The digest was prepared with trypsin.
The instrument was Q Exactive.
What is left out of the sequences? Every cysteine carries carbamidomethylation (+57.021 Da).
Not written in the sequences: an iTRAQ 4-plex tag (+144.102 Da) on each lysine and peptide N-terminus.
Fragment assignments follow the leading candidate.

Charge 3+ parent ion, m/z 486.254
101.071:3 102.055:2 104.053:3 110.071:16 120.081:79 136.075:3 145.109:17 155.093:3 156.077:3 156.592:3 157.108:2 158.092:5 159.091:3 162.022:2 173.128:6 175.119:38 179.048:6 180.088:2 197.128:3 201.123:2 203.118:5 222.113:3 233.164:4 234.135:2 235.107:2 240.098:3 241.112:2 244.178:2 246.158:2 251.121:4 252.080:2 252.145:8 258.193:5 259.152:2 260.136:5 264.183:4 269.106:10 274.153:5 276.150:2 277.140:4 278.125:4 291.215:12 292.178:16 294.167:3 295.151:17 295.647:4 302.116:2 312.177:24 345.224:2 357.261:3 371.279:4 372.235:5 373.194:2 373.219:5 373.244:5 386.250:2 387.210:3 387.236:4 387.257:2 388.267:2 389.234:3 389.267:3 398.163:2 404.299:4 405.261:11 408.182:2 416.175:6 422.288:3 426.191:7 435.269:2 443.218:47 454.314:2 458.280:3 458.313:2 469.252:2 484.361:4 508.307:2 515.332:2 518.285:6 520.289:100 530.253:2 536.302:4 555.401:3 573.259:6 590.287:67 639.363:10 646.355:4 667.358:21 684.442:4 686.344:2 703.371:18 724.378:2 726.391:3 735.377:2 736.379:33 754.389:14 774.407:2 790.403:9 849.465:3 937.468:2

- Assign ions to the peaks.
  [(175.119, "y1"), (312.177, "y2"), (156.592, "y2²⁺"), (443.218, "y3"), (222.113, "y3²⁺"), (590.287, "y4"), (295.647, "y4²⁺"), (703.371, "y5"), (790.403, "y6"), (937.468, "y7"), (292.178, "b1"), (405.261, "b2"), (520.289, "b3"), (667.358, "b4"), (754.389, "b5"), (157.108, "y1-H2O"), (158.092, "y1-NH3"), (294.167, "y2-H2O"), (295.151, "y2-NH3"), (426.191, "y3-NH3"), (573.259, "y4-NH3"), (686.344, "y5-NH3"), (736.379, "b5-H2O"), (849.465, "b6-H2O"), (264.183, "a1"), (639.363, "a4"), (726.391, "a5"), (173.128, "internal-SL-CO"), (201.123, "internal-SL"), (235.107, "internal-FS"), (241.112, "internal-MH-CO"), (269.106, "internal-MH"), (416.175, "internal-FMH"), (104.053, "Imm-M"), (110.071, "Imm-H"), (120.081, "Imm-F"), (145.109, "whole tag")]

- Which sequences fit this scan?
  - FLDFSLFMHR, very high

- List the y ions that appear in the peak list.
  y1, y2, y3, y4, y5, y6 and y7.

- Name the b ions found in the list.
  b1, b2, b3, b4 and b5.